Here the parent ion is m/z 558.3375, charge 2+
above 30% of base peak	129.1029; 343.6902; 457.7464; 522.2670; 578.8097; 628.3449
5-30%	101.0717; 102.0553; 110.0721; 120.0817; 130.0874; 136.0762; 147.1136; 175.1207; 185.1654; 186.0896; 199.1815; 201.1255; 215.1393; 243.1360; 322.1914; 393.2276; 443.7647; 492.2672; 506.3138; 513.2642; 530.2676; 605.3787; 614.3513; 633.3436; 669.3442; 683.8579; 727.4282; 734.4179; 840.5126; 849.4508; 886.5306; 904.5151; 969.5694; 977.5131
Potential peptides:
* RVLMNLLEK (0.90)
Elemental formula: C49H90N14O13S; Calculated monoisotopic mass: 1114.6533 Da; Precursor error: +6.4 ppm; Share of listed intensity explained: 20%; Bonds covered: 4 of 8; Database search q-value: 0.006; Protein: Translation initiation factor 2 (DEACI_0360, A0A8S0Y3W1); Protein's organism: Acididesulfobacillus acetoxydans; Precursor neutral mass: 1114.660 Da; Residues whose order the peaks leave open: R1-N5
Ions assigned: 147.1136 is y(1); 614.3513 is b(5); 727.4282 is b(6); 840.5126 is b(7); 969.5694 is b(8); 129.1029 is y(1)-18; 130.0874 is y(1)-17; 102.0553 is Imm-E
Looks chimeric with: AIHALVEDQVLEVEPGRNSR (4+, m/z 558.80): 175.1207 is y(1); 322.1914 is b(3); 393.2276 is b(4); 506.3138 is b(5); 605.3787 is b(6); 734.4179 is b(7); 849.4508 is b(8); 977.5131 is b(9)

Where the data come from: organism=Acididesulfobacillus acetoxydans. The sample: strain: DSM 29876; material: cells; medium: anoxic basal medium with glycerol and yeast extract; time: mid-exponential phase; treatment: nitrate as electron acceptor (20 mM nitrate). Proteolysis was carried out with trypsin. Spectra were acquired by HCD fragmentation; the instrument was Orbitrap Exploris 480.